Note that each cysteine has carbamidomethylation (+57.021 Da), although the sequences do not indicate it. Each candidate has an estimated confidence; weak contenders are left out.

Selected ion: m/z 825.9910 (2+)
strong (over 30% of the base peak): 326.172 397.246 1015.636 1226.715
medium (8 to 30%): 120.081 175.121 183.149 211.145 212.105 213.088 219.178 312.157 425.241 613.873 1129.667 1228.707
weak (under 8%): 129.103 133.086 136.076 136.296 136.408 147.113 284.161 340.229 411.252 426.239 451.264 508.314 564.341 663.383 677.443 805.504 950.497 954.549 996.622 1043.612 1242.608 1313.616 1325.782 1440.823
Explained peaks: 175.121 -> y1; 451.264 -> y3; 564.341 -> y4; 677.443 -> y5; 805.504 -> y6; 1015.636 -> y8; 508.314 -> y8++; 1129.667 -> y9; 1226.715 -> y10; 613.873 -> y10++; 1325.782 -> y11; 1440.823 -> y12; 211.145 -> b2; 326.172 -> b3; 425.241 -> b4; 183.149 -> a2; 397.246 -> a4; 212.105 -> int PN; 213.088 -> int PD; 312.157 -> int PDV; 663.383 -> int PNPLQI; 136.076 -> immonium Y
Rank 1: LPDVPNPLQILYIR (0.99)
Modified residues: none
Elemental formula: C78H127N19O20
Intensity explained: 78%
Backbone bonds with an ion: 10 of 13
Source protein: FAD synthase (FLAD1, Q8NFF5)
Taxon: Homo sapiens

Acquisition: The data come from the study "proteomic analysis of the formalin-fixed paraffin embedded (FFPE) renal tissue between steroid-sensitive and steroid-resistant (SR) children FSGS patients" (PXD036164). The sample is from Homo sapiens. Sample details: material: kidney biopsy, formalin-fixed paraffin-embedded; clinical group: focal segmental glomerulosclerosis (children). The protease used was trypsin. Measured on Q Exactive HF (HCD).